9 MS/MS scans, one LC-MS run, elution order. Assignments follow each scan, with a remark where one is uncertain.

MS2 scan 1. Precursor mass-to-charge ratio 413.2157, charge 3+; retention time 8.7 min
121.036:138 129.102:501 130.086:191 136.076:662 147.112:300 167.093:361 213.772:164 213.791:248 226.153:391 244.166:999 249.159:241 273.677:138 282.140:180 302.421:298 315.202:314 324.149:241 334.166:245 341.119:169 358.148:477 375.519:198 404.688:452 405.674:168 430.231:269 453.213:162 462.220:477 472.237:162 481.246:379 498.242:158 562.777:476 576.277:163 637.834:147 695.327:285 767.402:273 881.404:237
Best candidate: IYH[Carbamidomethyl]SHIDAPK
Match confidence: moderate, 70%
Lower-ranked matches: none of these (very low, 30%)
Labelled peaks: y(1) (147.112), y(2) (244.166), y(3) (315.202), y(4) (430.231), y(7) (767.402), y(8)^2+ (481.246), y(9)^2+ (562.777), y(9)^3+ (375.519), b(5) (695.327), b(7)^2+ (462.220), y(1)-H2O (129.102), y(1)-NH3 (130.086), y(2)-H2O (226.153), y(8)-H2O^2+ (472.237), b(7)-H2O^2+ (453.213), a(2) (249.159), internal-YH[Carbamidomethyl] (358.148), imm(Y) (136.076)

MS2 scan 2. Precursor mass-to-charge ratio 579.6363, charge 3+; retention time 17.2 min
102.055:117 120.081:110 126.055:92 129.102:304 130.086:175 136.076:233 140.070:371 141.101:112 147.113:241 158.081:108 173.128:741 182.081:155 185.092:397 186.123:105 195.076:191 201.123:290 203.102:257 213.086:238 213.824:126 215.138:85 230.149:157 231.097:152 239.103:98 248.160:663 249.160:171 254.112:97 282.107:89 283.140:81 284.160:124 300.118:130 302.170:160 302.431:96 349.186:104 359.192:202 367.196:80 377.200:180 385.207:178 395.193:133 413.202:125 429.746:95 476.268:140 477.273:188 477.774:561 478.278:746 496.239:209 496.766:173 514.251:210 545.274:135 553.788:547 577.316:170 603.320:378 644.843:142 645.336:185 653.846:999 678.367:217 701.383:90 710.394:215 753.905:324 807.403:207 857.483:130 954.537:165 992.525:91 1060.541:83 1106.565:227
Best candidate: ETSLTVNK[Carbamidomethyl]ETTVETK
Match confidence: high, 90%
Labelled peaks: y(1) (147.113), y(2) (248.160), y(3) (377.200), y(4) (476.268), y(5) (577.316), y(6) (678.367), y(7) (807.403), y(8) (992.525), y(8)^2+ (496.766), y(9) (1106.565), y(9)^2+ (553.788), y(10)^2+ (603.320), y(11)^2+ (653.846), y(12)^2+ (710.394), y(13)^2+ (753.905), b(2) (231.097), y(1)-H2O (129.102), y(1)-NH3 (130.086), y(2)-H2O (230.149), y(3)-H2O (359.192), y(9)-NH3^2+ (545.274), y(11)-H2O^2+ (644.843), y(11)-NH3^2+ (645.336), y(12)-H2O^2+ (701.383), b(2)-H2O (213.086), b(3)-H2O (300.118), b(4)-H2O (413.202), b(5)-H2O (514.251), a(1) (102.055), a(2) (203.102), internal-SL-CO (173.128), internal-SL (201.123), internal-LT (215.138), internal-TSL-H2O (284.160), internal-TSL (302.170)

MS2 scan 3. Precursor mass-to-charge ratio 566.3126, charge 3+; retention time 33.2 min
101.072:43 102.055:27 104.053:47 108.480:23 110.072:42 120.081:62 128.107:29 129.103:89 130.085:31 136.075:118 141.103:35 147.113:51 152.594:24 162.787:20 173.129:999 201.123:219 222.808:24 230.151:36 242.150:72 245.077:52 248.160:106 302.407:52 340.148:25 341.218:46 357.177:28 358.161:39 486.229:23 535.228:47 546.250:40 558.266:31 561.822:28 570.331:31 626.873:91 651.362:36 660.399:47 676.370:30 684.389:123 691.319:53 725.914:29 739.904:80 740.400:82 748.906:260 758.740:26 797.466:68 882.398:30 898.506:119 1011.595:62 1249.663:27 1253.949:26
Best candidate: SLEDLQLTHNK[Carbamidomethyl]ITK
Match confidence: moderate, 70%
Lower-ranked matches: none of these (very low, 30%)
Labelled peaks: y(1) (147.113), y(2) (248.160), y(5) (660.399), y(6) (797.466), y(7) (898.506), y(8) (1011.595), y(9)^2+ (570.331), y(10)^2+ (626.873), y(11)^2+ (684.389), y(12)^2+ (748.906), b(2) (201.123), y(1)-H2O (129.103), y(1)-NH3 (130.085), y(2)-H2O (230.151), y(9)-NH3^2+ (561.822), y(12)-H2O^2+ (739.904), y(12)-NH3^2+ (740.400), a(2) (173.129), internal-LQ (242.150), internal-ED (245.077), internal-LED-H2O (340.148), internal-DLQ (357.177), internal-LED (358.161), imm(Q) (101.072), imm(E) (102.055), imm(H) (110.072)

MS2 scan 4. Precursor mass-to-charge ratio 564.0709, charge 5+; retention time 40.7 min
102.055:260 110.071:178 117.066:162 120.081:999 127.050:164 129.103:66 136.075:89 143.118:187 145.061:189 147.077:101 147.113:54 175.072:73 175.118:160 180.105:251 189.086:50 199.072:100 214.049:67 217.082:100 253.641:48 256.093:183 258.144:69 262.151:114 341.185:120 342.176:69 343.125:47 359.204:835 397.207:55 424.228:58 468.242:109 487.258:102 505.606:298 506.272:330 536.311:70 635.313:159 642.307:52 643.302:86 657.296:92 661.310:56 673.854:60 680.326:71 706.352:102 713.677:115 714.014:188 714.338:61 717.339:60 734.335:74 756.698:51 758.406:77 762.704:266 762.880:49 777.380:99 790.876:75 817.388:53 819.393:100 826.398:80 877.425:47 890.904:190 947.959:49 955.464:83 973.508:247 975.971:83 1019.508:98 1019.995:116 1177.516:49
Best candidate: GSESGIFTNTK[Carbamidomethyl]ESSSHHPGIAEFPSR
Match confidence: very low, 30%
Lower-ranked matches: none of these (moderate, 70%)
Labelled peaks: y(1) (175.118), y(2) (262.151), y(3) (359.204), y(3)^2+ (180.105), y(4) (506.272), y(4)^2+ (253.641), y(5) (635.313), y(6) (706.352), y(9) (973.508), y(9)^2+ (487.258), y(15)^2+ (819.393), y(19)^3+ (713.677), y(20)^3+ (762.704), b(2) (145.061), y(3)-NH3 (342.176), b(2)-H2O (127.050), b(3)-H2O (256.093), b(4)-H2O (343.125), a(2) (117.066), internal-SS-CO (147.077), internal-SS (175.072), internal-SE-CO (189.086), internal-SE-H2O (199.072), internal-SE (217.082), internal-SGI (258.144), internal-PGIAE (468.242), imm(E) (102.055), imm(H) (110.071), imm(F) (120.081), y(19)^3+ M+1 (714.014)

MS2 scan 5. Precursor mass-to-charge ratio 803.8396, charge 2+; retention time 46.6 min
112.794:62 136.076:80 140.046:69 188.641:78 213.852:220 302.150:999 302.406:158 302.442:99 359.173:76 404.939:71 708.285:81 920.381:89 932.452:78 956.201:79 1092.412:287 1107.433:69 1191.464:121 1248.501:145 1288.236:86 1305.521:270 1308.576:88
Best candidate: NYC[Carbamidomethyl]RNPDGDVGGPW
Match confidence: high, 90%
Labelled peaks: y(2) (302.150), y(3) (359.173), b(5) (708.285), b(9) (1092.412), b(10) (1191.464), b(11) (1248.501), b(12) (1305.521), imm(Y) (136.076)

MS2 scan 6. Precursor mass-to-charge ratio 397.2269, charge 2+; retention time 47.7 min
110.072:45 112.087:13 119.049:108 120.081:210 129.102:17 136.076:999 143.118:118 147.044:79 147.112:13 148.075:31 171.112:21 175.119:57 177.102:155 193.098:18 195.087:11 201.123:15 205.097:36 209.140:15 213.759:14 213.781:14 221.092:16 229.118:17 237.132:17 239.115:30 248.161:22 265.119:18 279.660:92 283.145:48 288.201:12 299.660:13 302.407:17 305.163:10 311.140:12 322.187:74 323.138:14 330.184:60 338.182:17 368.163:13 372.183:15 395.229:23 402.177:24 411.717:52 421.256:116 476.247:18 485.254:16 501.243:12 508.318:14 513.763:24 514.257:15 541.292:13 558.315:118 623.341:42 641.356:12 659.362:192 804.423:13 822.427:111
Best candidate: GIDIFTK
Match confidence: moderate, 75%
Lower-ranked matches: none of these (very low, 25%)
Labelled peaks: y(1) (147.112), y(2) (248.161), y(3) (395.229), y(4) (508.318), y(5) (623.341), b(2) (171.112), y(1)-H2O (129.102), a(2) (143.118), imm(F) (120.081)

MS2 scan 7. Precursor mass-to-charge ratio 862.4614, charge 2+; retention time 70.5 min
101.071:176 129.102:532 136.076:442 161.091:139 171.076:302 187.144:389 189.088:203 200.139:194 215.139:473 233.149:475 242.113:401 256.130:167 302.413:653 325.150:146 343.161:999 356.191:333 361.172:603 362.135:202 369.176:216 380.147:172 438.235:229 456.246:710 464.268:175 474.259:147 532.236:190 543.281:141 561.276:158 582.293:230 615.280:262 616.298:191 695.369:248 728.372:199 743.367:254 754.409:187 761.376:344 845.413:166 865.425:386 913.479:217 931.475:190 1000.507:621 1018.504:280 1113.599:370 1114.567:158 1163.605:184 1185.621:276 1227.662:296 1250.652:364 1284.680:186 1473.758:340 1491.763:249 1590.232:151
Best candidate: STATISGLKPGVDYTIT
Match confidence: high, 90%
Labelled peaks: y(2) (233.149), y(8) (865.425), y(12) (1250.652), b(2) (189.088), b(4) (361.172), b(5) (474.259), b(13) (1227.662), b(15) (1491.763), y(2)-H2O (215.139), b(2)-H2O (171.076), b(3)-H2O (242.113), b(4)-H2O (343.161), b(5)-H2O (456.246), b(6)-H2O (543.281), b(15)-H2O (1473.758), a(2) (161.091), internal-DYT-H2O (362.135), internal-PGVD (369.176), internal-DYT (380.147), internal-PGVDY (532.236), imm(Y) (136.076)

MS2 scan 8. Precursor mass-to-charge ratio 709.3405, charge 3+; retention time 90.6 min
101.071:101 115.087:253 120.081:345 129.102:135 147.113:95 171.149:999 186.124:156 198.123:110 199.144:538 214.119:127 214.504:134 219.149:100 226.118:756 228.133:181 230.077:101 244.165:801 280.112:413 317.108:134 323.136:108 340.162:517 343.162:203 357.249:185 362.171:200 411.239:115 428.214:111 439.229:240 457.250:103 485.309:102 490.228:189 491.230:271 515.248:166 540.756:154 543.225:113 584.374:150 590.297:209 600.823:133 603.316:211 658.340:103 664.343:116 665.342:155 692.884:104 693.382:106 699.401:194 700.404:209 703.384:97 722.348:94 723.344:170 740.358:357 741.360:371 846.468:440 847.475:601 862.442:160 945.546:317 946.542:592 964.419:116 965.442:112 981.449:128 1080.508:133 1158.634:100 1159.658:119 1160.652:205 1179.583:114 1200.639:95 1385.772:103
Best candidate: C[Carbamidomethyl]FEGFGIDGPAIAK[Carbamidomethyl]C[Carbamidomethyl]LGEK
Match confidence: very low, 35%
Lower-ranked matches: none of these (moderate, 65%)
Labelled peaks: y(1) (147.113), y(7) (862.442), y(11) (1200.639), y(11)^2+ (600.823), y(12)^2+ (658.340), y(1)-H2O (129.102), b(18)-H2O^2+ (981.449), a(2) (280.112), imm(F) (120.081)

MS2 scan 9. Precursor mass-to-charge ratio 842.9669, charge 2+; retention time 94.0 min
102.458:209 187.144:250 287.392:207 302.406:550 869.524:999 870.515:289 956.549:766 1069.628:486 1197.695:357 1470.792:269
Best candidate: TLGSEGALSPGGVASLLR
Match confidence: high, 90%
Labelled peaks: y(9) (869.524), y(10) (956.549), y(11) (1069.628), y(13) (1197.695), y(16) (1470.792), a(2) (187.144)

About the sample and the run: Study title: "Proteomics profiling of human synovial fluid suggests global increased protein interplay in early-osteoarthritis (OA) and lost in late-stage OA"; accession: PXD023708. This sample is of Homo sapiens origin. Digestion: trypsin. The instrument in this experiment was Q Exactive HF-X; ions were fragmented by HCD.